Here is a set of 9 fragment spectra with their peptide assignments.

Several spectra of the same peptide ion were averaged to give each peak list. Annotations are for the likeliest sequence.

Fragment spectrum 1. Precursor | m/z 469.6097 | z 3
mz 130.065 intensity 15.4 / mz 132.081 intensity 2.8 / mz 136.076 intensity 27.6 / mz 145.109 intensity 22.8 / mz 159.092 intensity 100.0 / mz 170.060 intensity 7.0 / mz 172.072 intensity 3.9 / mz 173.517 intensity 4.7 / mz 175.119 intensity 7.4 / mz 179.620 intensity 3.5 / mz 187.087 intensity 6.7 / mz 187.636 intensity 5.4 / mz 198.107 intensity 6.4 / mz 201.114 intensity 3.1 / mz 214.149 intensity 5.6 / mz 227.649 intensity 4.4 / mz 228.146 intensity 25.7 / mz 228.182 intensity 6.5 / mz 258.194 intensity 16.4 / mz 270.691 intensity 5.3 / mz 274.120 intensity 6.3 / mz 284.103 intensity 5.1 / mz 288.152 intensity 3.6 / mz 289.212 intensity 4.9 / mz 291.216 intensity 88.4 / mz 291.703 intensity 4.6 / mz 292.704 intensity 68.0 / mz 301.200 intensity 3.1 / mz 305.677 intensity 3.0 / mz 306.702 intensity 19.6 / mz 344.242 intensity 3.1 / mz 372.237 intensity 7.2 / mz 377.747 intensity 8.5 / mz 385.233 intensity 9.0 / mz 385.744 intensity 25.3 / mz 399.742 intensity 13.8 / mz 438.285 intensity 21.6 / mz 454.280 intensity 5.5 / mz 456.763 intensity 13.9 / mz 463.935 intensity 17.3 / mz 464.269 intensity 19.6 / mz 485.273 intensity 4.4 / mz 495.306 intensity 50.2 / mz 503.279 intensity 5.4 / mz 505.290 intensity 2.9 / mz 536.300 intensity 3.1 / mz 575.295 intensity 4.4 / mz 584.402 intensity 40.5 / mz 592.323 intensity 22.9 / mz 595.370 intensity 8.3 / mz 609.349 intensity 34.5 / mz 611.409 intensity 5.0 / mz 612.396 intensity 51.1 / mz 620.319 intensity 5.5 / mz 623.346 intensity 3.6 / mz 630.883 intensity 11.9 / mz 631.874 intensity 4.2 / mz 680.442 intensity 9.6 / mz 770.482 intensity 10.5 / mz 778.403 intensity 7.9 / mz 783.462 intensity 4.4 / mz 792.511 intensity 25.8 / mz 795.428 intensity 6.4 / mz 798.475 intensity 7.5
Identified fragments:
  291.216 y1 +K[+144.1021]
  438.285 y2 +F
  495.306 y3 +G
  609.349 y4 +N
  795.428 y5 +W
  612.396 b4
  306.702 b4(2+)
  798.475 b5 +W
  399.742 b5(2+)
  456.763 b6(2+) +N
  485.273 b7(2+) +G
  592.323 y4-17
  778.403 y5-17
  385.233 b2-17
  595.370 b4-17
  584.402 a4
  770.482 a5
  463.935 prec-17(3+)
  172.072 internal-NG
  159.092 immonium W
  145.109 intact tag
  464.269 prec-17(3+) 13C
Candidate sequences:
- [+144.1021]-RTPLWNGFK[+144.1021] | firm
Theoretical neutral mass: 1405.8074 Da
Matched intensity: 60%
Backbone bonds with an ion: 5 of 8

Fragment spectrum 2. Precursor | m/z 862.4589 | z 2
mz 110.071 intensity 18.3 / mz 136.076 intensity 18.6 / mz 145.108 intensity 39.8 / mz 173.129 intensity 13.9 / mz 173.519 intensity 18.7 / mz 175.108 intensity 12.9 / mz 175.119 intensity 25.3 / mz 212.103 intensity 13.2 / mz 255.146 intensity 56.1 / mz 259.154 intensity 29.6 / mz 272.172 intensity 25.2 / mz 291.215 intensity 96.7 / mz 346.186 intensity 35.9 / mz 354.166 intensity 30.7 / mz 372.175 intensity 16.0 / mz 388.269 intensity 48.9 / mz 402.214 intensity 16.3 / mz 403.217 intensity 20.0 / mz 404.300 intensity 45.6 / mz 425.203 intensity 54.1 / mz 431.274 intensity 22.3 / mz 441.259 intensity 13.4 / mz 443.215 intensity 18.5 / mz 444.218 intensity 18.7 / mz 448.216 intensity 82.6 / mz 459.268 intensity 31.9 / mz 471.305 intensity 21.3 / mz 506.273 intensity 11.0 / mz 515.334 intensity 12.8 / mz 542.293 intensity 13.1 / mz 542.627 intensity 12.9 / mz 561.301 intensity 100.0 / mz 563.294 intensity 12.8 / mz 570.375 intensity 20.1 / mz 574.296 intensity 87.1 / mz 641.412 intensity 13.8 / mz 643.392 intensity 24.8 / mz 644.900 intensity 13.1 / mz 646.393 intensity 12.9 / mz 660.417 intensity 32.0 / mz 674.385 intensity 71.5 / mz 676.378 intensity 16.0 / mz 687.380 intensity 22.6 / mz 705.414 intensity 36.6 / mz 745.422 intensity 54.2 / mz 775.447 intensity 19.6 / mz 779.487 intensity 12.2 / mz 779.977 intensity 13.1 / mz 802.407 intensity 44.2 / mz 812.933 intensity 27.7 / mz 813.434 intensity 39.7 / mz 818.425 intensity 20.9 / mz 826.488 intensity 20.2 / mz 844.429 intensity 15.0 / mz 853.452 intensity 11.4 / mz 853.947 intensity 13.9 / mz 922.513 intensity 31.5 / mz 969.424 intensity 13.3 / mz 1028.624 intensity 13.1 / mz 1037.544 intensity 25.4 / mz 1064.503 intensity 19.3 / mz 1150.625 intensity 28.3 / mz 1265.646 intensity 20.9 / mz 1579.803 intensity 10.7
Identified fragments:
  291.215 y1 +K[+144.1021]
  404.300 y2 +I
  660.417 y4 +QQ
  775.447 y5 +D
  922.513 y6 +F
  1037.544 y7 +D
  1150.625 y8 +L
  1265.646 y9 +D
  259.154 b1 +[+144.1021]-N
  346.186 b2 +S
  459.268 b3 +I
  574.296 b4 +D
  687.380 b5 +L
  802.407 b6 +D
  1064.503 b8 +FD
  515.334 y3-17
  643.392 y4-17
  441.259 b3-18
  431.274 a3
  853.452 prec-18(2+)
  853.947 prec-17(2+)
  145.108 intact tag
Candidate sequences:
- [+144.1021]-NSIDLDFDQQIK[+144.1021] | firm
Theoretical neutral mass: 1722.9032 Da
Matched intensity: 39%
Backbone bonds with an ion: 10 of 11

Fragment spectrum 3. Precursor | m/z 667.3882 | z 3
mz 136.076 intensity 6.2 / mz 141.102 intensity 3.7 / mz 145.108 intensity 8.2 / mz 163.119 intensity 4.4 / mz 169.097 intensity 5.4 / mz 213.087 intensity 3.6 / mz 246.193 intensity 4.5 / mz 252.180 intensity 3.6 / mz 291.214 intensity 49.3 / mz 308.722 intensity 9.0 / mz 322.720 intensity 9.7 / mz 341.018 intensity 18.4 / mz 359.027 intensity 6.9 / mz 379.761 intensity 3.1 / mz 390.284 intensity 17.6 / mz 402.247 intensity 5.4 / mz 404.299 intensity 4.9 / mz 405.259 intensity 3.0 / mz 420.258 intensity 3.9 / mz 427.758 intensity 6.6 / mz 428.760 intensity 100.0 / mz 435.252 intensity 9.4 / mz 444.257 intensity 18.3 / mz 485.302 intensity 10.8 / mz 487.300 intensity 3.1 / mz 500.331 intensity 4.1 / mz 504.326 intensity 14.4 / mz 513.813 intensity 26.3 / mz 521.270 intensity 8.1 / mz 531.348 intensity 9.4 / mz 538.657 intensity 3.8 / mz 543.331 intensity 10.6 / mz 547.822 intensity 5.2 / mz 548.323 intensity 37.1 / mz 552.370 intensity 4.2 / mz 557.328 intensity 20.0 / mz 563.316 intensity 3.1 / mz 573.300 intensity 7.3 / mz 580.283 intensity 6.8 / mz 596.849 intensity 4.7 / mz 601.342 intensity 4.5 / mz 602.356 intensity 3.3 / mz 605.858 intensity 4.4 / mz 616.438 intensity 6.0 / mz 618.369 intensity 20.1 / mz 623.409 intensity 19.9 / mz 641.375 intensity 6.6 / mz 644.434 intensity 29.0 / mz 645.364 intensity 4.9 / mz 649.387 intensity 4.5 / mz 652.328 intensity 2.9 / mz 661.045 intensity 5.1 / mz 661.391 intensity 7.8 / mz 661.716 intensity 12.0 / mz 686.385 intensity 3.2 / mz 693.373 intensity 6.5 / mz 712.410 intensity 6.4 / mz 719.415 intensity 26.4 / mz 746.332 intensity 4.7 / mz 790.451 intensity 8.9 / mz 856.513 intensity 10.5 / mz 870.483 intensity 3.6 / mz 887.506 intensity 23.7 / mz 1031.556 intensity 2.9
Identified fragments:
  291.214 y1 +K[+144.1021]
  390.284 y2 +V
  504.326 y3 +N
  618.369 y4 +N
  719.415 y5 +T
  790.451 y6 +A
  887.506 y7 +P
  444.257 y7(2+)
  1031.556 y9 +GS
  531.348 b2 +[+144.1021]-NK[+144.1021]
  644.434 b3 +L
  322.720 b3(2+)
  856.513 b5 +PD
  428.760 b5(2+)
  485.302 b6(2+) +I
  513.813 b7(2+) +G
  557.328 b8(2+) +S
  605.858 b9(2+) +P
  641.375 b10(2+) +A
  487.300 y3-17
  601.342 y4-17
  870.483 y7-17
  435.252 y7-18(2+)
  548.323 b8-18(2+)
  596.849 b9-18(2+)
  616.438 a3
  661.716 prec-17(3+)
  141.102 internal-PA-28
  169.097 internal-PA
  213.087 internal-PD
  145.108 intact tag
Candidate sequences:
- [+144.1021]-NK[+144.1021]LPDIGSPATNNVK[+144.1021] | firm
Theoretical neutral mass: 1999.1428 Da
Matched intensity: 72%
Backbone bonds with an ion: 12 of 14

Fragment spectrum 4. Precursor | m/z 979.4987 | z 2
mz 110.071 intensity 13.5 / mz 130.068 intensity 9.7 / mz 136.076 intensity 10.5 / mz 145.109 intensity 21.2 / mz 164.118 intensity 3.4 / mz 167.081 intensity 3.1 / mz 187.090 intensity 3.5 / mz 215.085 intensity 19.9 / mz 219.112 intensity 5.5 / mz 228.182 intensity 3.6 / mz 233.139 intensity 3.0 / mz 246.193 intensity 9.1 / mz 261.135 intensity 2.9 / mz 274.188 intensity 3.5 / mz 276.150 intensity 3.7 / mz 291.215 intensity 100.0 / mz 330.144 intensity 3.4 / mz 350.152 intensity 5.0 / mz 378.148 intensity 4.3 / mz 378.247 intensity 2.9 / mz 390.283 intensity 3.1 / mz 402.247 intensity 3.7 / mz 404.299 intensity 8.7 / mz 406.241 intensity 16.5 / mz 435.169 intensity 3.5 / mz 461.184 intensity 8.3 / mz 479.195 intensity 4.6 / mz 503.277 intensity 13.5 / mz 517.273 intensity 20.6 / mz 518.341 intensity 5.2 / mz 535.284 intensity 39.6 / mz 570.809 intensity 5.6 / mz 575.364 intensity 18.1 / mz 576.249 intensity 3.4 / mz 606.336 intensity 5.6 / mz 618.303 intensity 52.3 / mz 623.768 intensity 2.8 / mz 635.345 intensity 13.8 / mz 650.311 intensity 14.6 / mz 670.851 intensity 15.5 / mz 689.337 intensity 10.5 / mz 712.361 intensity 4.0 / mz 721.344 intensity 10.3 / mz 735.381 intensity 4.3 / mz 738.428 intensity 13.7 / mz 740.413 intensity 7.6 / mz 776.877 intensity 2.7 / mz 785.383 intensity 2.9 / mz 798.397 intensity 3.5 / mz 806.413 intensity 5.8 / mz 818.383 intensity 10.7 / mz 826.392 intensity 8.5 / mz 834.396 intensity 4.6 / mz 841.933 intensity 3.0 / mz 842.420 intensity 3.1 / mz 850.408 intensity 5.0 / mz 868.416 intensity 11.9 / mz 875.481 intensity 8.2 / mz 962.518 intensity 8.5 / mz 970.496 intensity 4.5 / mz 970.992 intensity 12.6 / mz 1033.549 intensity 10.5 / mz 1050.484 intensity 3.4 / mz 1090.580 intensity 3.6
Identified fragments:
  291.215 y1 +K[+144.1021]
  406.241 y2 +D
  535.284 y3 +E
  650.311 y4 +D
  721.344 y5 +A
  868.416 y6 +F
  570.809 y7(2+) +K[+144.1021]
  670.851 y9(2+) +AE
  785.383 y11(2+) +ND
  841.933 y12(2+) +I
  276.150 b1 +[+144.1021]-M
  503.277 b3 +IN
  618.303 b4 +D
  689.337 b5 +A
  818.383 b6 +E
  1090.580 b7 +K[+144.1021]
  712.361 b10(2+) +FAD
  776.877 b11(2+) +E
  834.396 b12(2+) +D
  274.188 y1-17
  517.273 y3-18
  850.408 y6-18
  970.496 prec-18(2+)
  970.992 prec-17(2+)
  219.112 internal-FA
  402.247 internal-EK[+144.1021]
  606.336 internal-K[+144.1021]FAD
  145.109 intact tag
Candidate sequences:
- [+144.1021]-MINDAEK[+144.1021]FADEDK[+144.1021] | firm
Theoretical neutral mass: 1956.9828 Da
Matched intensity: 62%
Backbone bonds with an ion: 12 of 12

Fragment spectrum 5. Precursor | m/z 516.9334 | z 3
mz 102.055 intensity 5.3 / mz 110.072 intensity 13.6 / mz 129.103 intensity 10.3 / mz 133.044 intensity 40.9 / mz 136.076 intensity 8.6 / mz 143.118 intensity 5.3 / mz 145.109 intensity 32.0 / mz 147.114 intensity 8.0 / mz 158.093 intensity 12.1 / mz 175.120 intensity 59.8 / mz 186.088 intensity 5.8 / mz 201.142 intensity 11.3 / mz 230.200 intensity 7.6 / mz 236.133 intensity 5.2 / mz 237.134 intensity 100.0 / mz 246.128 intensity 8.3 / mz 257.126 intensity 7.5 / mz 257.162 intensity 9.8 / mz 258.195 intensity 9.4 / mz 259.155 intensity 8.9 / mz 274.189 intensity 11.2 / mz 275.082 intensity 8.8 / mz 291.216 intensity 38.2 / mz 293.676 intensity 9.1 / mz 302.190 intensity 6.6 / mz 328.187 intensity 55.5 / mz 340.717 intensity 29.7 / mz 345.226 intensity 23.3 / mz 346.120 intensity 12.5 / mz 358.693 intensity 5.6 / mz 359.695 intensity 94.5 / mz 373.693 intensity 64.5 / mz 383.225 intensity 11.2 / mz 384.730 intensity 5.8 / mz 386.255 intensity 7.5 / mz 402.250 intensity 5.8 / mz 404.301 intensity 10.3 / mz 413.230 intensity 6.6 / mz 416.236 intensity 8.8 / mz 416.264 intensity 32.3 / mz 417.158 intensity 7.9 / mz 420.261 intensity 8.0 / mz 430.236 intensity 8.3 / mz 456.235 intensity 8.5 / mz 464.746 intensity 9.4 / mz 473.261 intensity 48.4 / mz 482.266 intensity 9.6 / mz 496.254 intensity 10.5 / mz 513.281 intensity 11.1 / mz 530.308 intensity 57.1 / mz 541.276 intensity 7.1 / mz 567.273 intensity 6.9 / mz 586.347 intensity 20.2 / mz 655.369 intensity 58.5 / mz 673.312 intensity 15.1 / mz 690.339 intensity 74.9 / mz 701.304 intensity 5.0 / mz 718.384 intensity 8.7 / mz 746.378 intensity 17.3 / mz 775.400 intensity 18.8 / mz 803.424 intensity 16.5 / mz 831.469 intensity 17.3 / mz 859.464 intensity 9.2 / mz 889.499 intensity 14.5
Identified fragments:
  175.120 y1 +R
  274.189 y2 +V
  345.226 y3 +A
  416.264 y4 +A
  530.308 y5 +N
  690.339 y6 +C[+57.0215]
  803.424 y7 +I
  473.261 b3 +[+144.1021]-RGD
  237.134 b3(2+)
  586.347 b4 +I
  293.676 b4(2+)
  746.378 b5 +C[+57.0215]
  373.693 b5(2+)
  859.464 b6 +I
  430.236 b6(2+)
  567.273 b8(2+) +C[+57.0215]N
  158.093 y1-17
  257.162 y2-17
  513.281 y5-17
  673.312 y6-17
  456.235 b3-17
  718.384 a5
  831.469 a6
  186.088 internal-NA
  257.126 internal-NAA
  275.082 internal-C[+57.0215]N
  346.120 internal-C[+57.0215]NA
  417.158 internal-C[+57.0215]NAA
  133.044 immonium C(cam)
  145.109 intact tag
Candidate sequences:
- [+144.1021]-RGDIC[+57.0215]IC[+57.0215]NAAVR | firm
Theoretical neutral mass: 1547.7783 Da
Matched intensity: 59%
Backbone bonds with an ion: 9 of 11
From protein: Purine nucleoside phosphorylase (PNP, Q8I3X4)
Protein positions: 102-113

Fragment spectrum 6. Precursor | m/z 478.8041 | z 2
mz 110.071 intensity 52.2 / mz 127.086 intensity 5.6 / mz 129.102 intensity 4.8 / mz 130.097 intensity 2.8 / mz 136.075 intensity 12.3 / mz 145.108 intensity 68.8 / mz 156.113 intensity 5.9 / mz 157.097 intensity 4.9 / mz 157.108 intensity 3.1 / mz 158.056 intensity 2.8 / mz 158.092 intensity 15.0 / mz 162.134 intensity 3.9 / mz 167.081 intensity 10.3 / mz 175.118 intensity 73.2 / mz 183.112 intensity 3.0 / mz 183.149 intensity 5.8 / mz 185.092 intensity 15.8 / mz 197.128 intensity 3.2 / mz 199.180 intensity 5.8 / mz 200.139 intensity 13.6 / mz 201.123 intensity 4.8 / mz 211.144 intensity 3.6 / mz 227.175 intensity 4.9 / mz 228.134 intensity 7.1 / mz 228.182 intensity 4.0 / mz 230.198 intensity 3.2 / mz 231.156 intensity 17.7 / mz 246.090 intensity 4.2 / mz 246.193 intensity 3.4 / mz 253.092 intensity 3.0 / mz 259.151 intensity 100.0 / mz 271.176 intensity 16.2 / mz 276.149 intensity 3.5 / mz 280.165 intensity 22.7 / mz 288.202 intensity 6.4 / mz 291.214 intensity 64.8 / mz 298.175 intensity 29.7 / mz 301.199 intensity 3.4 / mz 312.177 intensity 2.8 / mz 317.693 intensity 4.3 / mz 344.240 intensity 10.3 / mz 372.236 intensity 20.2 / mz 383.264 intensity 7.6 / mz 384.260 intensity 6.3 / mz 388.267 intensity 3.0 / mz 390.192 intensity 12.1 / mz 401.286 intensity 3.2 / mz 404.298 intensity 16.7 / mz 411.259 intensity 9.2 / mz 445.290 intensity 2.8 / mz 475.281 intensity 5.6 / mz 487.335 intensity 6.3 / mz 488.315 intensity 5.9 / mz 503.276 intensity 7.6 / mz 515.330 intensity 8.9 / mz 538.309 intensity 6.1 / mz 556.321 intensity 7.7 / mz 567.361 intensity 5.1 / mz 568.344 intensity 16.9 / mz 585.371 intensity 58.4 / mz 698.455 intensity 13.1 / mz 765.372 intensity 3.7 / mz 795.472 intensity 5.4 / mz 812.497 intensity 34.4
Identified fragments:
  175.118 y1 +R
  288.202 y2 +L
  401.286 y3 +L
  488.315 y4 +S
  585.371 y5 +P
  698.455 y6 +I
  259.151 b1 +[+144.1021]-N
  372.236 b2 +I
  556.321 b4 +PS
  157.108 y1-18
  158.092 y1-17
  271.176 y2-17
  384.260 y3-17
  567.361 y5-18
  568.344 y5-17
  538.309 b4-18
  231.156 a1
  344.240 a2
  157.097 internal-PS-28
  167.081 internal-PS-18
  183.112 internal-SL-18
  183.149 internal-IP-28
  185.092 internal-PS
  199.180 internal-LL-28
  201.123 internal-SL
  211.144 internal-IP
  227.175 internal-LL
  280.165 internal-IPS-18
  298.175 internal-IPS
  411.259 internal-IPSL
  145.108 intact tag
Candidate sequences:
- [+144.1021]-NIPSLLR | firm
Theoretical neutral mass: 955.5937 Da
Matched intensity: 64%
Backbone bonds with an ion: 6 of 6
From protein: Myosin-A (MyoA, Q8IDR3)
Protein positions: 800-806

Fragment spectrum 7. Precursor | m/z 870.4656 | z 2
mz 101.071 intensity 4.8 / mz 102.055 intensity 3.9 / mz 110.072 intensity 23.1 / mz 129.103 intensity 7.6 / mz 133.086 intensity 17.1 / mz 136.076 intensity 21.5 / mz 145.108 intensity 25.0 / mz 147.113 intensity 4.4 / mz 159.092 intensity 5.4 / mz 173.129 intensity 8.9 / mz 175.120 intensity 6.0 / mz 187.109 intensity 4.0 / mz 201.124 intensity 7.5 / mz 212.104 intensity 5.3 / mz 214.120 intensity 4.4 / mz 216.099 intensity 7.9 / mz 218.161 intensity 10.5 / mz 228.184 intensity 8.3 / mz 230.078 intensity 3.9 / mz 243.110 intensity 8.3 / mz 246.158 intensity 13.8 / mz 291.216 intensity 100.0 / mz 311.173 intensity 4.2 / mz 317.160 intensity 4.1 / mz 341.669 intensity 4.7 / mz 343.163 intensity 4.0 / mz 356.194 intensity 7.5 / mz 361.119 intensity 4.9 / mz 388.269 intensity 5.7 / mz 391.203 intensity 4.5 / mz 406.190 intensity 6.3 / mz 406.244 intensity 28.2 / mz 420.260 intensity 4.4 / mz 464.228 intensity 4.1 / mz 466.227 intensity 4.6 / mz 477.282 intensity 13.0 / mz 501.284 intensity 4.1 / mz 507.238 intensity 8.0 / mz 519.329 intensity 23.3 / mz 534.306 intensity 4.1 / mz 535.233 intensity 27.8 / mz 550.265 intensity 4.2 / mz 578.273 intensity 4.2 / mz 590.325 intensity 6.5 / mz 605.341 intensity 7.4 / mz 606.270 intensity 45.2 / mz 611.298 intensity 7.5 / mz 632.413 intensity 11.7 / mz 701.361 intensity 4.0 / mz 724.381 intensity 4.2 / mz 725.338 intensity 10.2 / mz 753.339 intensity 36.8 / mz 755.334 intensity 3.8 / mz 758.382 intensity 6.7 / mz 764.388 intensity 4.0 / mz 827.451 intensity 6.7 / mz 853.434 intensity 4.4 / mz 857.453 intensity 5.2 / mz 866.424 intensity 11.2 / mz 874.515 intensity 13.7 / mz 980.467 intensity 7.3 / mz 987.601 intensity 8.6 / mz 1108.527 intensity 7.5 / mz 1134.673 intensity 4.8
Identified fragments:
  291.216 y1 +K[+144.1021]
  406.244 y2 +D
  519.329 y3 +I
  632.413 y4 +I
  874.515 y6 +NQ
  987.601 y7 +I
  1134.673 y8 +F
  246.158 b1 +[+144.1021]-T
  406.190 b2 +C[+57.0215]
  535.233 b3 +E
  606.270 b4 +A
  753.339 b5 +F
  866.424 b6 +I
  980.467 b7 +N
  1108.527 b8 +Q
  218.161 a1
  507.238 a3
  578.273 a4
  725.338 a5
  243.110 internal-NQ
  356.194 internal-INQ
  361.119 internal-C[+57.0215]EA
  101.071 immonium Q
  102.055 immonium E
  145.108 intact tag
Candidate sequences:
- [+144.1021]-TC[+57.0215]EAFINQIIDK[+144.1021] | firm
Theoretical neutral mass: 1738.9167 Da
Matched intensity: 62%
Backbone bonds with an ion: 11 of 11

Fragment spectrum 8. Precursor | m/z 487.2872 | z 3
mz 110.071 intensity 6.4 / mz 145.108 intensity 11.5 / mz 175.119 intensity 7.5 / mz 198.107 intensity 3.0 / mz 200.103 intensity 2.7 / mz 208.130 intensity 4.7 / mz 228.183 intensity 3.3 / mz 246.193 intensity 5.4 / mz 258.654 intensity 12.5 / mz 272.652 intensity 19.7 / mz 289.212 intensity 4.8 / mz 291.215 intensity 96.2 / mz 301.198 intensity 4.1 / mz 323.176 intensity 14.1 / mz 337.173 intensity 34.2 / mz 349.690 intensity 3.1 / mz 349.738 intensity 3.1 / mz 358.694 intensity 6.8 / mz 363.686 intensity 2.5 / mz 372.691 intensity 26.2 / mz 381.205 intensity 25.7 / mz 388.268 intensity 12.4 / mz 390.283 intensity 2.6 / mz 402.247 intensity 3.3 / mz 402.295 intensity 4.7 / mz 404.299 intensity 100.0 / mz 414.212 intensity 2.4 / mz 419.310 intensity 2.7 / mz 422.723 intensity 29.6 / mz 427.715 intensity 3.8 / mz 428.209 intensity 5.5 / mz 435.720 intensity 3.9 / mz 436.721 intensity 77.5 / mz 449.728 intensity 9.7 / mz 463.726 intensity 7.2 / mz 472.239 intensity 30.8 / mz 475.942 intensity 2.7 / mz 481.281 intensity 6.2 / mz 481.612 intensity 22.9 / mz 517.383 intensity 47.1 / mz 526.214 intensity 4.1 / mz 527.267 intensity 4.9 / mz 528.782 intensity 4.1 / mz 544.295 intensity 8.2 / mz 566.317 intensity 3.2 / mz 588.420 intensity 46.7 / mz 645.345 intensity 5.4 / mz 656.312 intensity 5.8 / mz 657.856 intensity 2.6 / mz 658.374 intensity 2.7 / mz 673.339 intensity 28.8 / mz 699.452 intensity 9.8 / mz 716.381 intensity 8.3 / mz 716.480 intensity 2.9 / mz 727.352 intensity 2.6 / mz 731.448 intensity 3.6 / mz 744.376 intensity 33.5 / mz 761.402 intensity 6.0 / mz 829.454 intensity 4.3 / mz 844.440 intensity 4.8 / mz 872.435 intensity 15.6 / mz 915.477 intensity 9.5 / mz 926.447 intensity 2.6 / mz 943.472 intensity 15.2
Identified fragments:
  291.215 y1 +K[+144.1021]
  404.299 y2 +I
  517.383 y3 +L
  588.420 y4 +A
  716.480 y5 +Q
  208.130 b2(2+) +[+144.1021]-RN
  544.295 b3 +E
  272.652 b3(2+)
  673.339 b4 +E
  337.173 b4(2+)
  744.376 b5 +A
  372.691 b5(2+)
  872.435 b6 +Q
  436.721 b6(2+)
  943.472 b7 +A
  472.239 b7(2+)
  528.782 b8(2+) +L
  699.452 y5-17
  527.267 b3-17
  656.312 b4-17
  727.352 b5-17
  363.686 b5-18(2+)
  427.715 b6-18(2+)
  428.209 b6-17(2+)
  926.447 b7-17
  463.726 b7-17(2+)
  645.345 a4
  716.381 a5
  844.440 a6
  915.477 a7
  481.281 prec-18(3+)
  481.612 prec-17(3+)
  200.103 internal-AQ
  145.108 intact tag
Candidate sequences:
- [+144.1021]-RNEEAQALIK[+144.1021] | firm
Theoretical neutral mass: 1458.8398 Da
Matched intensity: 78%
Backbone bonds with an ion: 8 of 9

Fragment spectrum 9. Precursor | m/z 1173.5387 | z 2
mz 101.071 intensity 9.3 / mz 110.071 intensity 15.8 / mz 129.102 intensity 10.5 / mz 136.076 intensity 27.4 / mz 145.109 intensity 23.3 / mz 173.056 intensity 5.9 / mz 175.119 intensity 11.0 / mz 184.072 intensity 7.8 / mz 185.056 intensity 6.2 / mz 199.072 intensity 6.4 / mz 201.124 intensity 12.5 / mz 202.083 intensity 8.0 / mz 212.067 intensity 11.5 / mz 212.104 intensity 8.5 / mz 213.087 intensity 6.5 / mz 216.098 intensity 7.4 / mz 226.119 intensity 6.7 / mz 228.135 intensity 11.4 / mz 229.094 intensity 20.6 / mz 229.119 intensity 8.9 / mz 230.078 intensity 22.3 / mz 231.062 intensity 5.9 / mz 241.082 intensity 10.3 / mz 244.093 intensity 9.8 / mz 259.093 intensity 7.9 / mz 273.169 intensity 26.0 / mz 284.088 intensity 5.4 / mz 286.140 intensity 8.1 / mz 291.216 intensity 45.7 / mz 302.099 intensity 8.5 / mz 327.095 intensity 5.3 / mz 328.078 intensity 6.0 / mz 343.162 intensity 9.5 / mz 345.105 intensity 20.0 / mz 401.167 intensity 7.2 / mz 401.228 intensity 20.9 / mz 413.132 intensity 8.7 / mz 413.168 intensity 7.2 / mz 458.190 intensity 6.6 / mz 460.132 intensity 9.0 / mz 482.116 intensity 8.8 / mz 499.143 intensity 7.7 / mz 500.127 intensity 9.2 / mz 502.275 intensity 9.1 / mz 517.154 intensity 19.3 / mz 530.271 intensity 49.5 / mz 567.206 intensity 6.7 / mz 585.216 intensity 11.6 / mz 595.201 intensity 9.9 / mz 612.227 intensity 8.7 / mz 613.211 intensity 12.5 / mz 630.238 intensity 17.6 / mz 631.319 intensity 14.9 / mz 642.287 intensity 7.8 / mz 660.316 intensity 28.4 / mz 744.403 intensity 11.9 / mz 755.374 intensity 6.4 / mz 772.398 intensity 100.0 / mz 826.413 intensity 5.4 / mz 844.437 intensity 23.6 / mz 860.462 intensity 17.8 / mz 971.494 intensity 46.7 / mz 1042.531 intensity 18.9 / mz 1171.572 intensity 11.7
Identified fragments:
  273.169 b1 +[+144.1021]-Q
  401.228 b2 +Q
  530.271 b3 +E
  772.398 b5 +EL
  971.494 b7 +AQ
  1042.531 b8 +A
  1171.572 b9 +E
  642.287 b4-17
  755.374 b5-17
  826.413 b6-17
  502.275 a3
  744.403 a5
  284.088 internal-EGD-18
  286.140 internal-GDL
  302.099 internal-EGD
  343.162 internal-NDL
  345.105 internal-DDN
  401.167 internal-DLGD
  458.190 internal-QAEE
  460.132 internal-DDND
  101.071 immonium Q
  145.109 intact tag
Candidate sequences:
- [+144.1021]-QQEELAQAEEGDLGDDNDLL | good
Theoretical neutral mass: 2345.0628 Da
Matched intensity: 45%
Backbone bonds with an ion: 7 of 19

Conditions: The sample originates from Plasmodium falciparum. The experiment used HCD for fragmentation.